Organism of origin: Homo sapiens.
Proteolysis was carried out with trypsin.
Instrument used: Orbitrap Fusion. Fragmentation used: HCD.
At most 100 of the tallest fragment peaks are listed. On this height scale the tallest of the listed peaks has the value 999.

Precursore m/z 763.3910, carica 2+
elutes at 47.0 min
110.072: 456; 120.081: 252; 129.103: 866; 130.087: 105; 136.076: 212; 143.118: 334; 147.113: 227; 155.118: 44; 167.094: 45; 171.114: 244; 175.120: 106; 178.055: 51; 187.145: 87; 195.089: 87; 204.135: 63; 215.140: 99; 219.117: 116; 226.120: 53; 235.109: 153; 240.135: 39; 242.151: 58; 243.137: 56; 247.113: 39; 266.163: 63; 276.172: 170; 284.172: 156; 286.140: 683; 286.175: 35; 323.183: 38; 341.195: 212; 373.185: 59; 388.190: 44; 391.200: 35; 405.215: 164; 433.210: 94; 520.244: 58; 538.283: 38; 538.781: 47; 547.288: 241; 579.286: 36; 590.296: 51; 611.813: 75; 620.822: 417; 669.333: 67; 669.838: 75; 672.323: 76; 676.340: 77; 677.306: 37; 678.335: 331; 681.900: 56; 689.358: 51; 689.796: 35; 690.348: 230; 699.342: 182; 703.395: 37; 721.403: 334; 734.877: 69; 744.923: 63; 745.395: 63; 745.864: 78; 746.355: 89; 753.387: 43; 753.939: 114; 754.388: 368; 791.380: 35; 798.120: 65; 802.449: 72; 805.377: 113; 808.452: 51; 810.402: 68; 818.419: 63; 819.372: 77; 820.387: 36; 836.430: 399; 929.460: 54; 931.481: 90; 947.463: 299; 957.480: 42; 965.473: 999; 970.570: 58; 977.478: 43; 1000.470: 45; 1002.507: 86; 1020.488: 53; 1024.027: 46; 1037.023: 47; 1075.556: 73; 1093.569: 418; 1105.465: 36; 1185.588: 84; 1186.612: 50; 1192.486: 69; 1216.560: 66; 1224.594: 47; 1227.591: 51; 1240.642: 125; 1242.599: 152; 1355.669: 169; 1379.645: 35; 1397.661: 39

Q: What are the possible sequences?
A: KFENFYIGWGHK (firm)

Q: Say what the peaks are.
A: 110.072: imm H, 120.081: imm F, 129.103: y1-H2O, 130.087: y1-NH3, 136.076: imm Y, 147.113: y1, 266.163: y2-H2O, 276.172: b2, 284.172: y2, 323.183: y3-H2O, 341.195: y3, 388.190: b3-NH3, 405.215: b3, 699.342: y11²⁺, 754.388: parent-H2O²⁺, 1185.588: b9, 1224.594: b10-H2O, 1242.599: b10, 1379.645: b11, 1397.661: y11